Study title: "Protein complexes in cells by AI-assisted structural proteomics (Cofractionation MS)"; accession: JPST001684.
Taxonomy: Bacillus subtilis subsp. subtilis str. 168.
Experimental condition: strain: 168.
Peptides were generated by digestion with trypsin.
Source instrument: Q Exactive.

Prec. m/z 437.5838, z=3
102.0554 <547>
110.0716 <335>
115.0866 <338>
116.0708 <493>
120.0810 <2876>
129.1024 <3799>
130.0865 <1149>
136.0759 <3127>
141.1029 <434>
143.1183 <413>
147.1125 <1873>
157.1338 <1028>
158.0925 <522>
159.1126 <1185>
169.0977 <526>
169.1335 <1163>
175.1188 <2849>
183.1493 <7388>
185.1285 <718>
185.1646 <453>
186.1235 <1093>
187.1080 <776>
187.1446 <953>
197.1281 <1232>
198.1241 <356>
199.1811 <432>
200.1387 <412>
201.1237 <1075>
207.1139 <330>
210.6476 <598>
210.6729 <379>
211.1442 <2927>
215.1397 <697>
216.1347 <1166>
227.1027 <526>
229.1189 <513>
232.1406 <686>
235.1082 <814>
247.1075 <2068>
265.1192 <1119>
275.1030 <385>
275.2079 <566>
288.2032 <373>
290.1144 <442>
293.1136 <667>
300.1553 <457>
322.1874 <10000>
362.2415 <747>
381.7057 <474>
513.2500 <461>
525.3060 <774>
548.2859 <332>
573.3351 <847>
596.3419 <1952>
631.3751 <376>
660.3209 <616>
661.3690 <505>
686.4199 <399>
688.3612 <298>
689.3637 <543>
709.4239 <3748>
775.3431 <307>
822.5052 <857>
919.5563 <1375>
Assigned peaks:
m/z 102.0554: a1
m/z 129.1024: y1-H2O
m/z 130.0865: y1-NH3
m/z 136.0759: imm Y
m/z 147.1125: y1
m/z 265.1192: a2
m/z 275.1030: b2-H2O
m/z 275.2079: y2
m/z 293.1136: b2
m/z 362.2415: y3
m/z 525.3060: y4
m/z 596.3419: y5
m/z 709.4239: y6
m/z 822.5052: y7
m/z 919.5563: y8
Interpretation: EYVPILAYSKK
Match confidence: secure
Alternatives: nothing close
PTMs: none; Elemental formula: C63H99N13O17; Calculated mass: 1309.7282 Da; Error: +1.1 ppm; Backbone bonds with an ion: 9 of 10; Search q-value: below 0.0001; Species: Bacillus subtilis